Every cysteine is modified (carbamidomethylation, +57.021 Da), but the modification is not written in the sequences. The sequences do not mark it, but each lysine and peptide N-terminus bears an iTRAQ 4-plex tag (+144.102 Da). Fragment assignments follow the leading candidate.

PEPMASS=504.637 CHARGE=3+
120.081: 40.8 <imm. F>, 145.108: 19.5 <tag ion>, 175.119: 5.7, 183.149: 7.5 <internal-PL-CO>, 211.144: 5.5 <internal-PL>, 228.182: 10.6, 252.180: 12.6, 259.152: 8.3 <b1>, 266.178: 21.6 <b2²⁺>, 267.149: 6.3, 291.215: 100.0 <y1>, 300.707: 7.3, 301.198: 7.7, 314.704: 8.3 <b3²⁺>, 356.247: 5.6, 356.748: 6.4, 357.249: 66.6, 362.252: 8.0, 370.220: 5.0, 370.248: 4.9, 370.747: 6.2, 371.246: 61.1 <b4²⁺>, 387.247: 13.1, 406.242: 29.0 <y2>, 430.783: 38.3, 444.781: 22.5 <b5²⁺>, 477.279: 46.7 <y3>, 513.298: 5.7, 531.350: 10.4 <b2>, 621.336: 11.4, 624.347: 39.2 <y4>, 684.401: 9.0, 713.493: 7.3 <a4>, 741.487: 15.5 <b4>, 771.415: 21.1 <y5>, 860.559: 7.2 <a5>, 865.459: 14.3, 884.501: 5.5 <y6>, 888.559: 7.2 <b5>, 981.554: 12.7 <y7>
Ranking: {"NKPLFFADK": "99%"}
Modifications: only the fixed ones; Monoisotopic mass: 1510.8873 Da; Bonds covered: 8 of 8; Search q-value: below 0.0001; Protein: Annexin A6 (Anxa6, P14824); Position in protein: 599-607; Taxon: Mus musculus; Neutral mass: 1510.889 Da; Residues the ladder does not order: none

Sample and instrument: Sample from Mus musculus. Sample details: material: sperm; itraq mix: Cmtm4 knockout and wild type. Proteins were digested with trypsin. Spectra from Q Exactive.